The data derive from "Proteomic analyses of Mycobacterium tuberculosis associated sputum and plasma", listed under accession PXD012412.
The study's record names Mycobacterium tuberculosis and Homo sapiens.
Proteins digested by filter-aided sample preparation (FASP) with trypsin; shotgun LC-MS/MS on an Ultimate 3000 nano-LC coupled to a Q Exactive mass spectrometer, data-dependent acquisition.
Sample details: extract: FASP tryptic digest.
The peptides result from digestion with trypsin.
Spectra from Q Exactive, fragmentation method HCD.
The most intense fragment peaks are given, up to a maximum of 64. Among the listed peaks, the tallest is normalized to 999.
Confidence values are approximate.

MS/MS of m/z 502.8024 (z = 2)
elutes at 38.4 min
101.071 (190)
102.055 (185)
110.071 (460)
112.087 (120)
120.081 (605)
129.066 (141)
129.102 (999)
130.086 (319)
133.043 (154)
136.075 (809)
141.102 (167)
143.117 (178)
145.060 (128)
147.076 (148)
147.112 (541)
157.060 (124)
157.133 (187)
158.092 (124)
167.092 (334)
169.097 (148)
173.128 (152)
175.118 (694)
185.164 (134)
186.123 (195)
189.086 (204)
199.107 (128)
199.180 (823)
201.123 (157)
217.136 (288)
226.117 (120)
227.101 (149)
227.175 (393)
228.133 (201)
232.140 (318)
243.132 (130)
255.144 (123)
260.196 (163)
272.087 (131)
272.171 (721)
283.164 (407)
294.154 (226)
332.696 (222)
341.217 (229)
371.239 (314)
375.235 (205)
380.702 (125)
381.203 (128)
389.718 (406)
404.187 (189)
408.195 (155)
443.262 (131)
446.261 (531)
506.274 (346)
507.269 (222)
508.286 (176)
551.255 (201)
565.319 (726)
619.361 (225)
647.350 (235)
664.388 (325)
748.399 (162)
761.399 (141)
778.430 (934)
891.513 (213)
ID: ILNVH[+57.0215]VPR
Posterior probability: 90%
PTMs: carbamidomethylation on H5 | Molecular formula: C45H77N15O11 | Error: -2.4 ppm | Explained intensity: 48% | From protein: BPI fold-containing family B member 2 (BPIFB2, Q8N4F0) | Protein positions: 71-78 | Order not fixed by the main ion series: none
Peak annotations: 110.071 = immonium H, 112.087 = immonium R-NH3, 158.092 = y1-NH3, 175.118 = y1, 199.180 = a2, 227.175 = b2, 228.133 = int. LN, 255.144 = y2-NH3, 272.171 = y2, 283.164 = y4(2+), 294.154 = int. VH[+57.0215], 332.696 = y5(2+), 341.217 = b3, 371.239 = y3, 381.203 = y6-NH3(2+), 389.718 = y6(2+), 408.195 = int. NVH[+57.0215], 446.261 = y7(2+), 507.269 = int. NVH[+57.0215]V, 565.319 = y4, 664.388 = y5, 761.399 = y6-NH3, 778.430 = y6, 891.513 = y7